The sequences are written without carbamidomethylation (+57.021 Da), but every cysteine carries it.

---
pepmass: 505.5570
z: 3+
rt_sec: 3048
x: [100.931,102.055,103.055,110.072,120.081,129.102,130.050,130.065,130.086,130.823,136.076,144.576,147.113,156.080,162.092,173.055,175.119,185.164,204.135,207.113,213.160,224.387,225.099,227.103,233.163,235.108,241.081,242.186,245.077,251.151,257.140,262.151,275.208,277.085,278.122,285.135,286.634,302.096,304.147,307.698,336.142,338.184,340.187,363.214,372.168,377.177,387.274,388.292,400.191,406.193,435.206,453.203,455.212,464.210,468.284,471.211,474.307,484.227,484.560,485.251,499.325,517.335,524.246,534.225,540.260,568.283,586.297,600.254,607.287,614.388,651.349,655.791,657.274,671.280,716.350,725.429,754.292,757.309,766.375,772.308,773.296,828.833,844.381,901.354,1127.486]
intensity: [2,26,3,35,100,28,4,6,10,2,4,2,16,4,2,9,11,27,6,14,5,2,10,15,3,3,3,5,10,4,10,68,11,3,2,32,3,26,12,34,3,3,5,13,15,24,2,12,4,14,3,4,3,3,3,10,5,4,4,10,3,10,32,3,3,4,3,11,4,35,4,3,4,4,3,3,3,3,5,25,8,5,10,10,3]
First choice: FSHLTEEM[+15.9949]FDSR (prob. 0.99)
Modified residues: oxidation on M8
Monoisotopic mass: 1513.6507 Da
Error: -1.0 ppm
Explained intensity: 43%
Residues whose order the peaks leave open: F1-S2
Peak assignments: 175.119 is y1 +R, 262.151 is y2 +S, 377.177 is y3 +D, 524.246 is y4 +F, 671.280 is y5 +M[+15.9949], 336.142 is y5++, 235.108 is b2 +FS, 372.168 is b3 +H, 485.251 is b4 +L, 586.297 is b5 +T, 844.381 is b7 +EE, 607.287 is y5-CH4SO, 304.147 is y5-CH4SO++, 568.283 is b5-H2O, 207.113 is a2, 484.227 is p-CH4SO+++, 338.184 is int SHL, 102.055 is immonium E, 110.072 is immonium H, 120.081 is immonium F, 484.560 is p-CH4SO+++ isotope

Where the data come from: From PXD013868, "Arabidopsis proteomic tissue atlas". Sample organism: Arabidopsis thaliana. Enzyme: trypsin. Instrument = Q Exactive HF; fragmentation = HCD.